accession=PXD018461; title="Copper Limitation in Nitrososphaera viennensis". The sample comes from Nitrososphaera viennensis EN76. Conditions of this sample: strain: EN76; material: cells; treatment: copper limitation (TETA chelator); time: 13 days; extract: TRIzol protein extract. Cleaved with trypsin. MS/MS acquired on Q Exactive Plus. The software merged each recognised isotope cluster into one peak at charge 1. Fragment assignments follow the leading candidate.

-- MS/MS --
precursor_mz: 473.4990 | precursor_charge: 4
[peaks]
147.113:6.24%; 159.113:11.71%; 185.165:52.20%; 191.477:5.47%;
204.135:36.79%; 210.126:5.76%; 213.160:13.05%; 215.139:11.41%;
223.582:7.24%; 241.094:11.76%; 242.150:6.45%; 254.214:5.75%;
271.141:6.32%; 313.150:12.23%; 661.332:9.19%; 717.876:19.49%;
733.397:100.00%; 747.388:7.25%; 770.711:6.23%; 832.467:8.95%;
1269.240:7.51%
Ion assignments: 147.113 [y1 +K]; 204.135 [y2 +G]; 661.332 [y11++]; 717.876 [y12++ +L]; 271.141 [b3 +VGN]
Proposed sequence: VGNSVLESMVKHDYKGK - probable, 90%
Modifications: none
Elemental formula: C82H135N23O26S
Theoretical neutral mass: 1889.9669 Da
Error: -0.0 ppm
Intensity explained: 22%
Backbone bonds with an ion: 5 of 16
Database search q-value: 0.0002
Taxon: Nitrososphaera viennensis
Precursor neutral mass: 1889.967 Da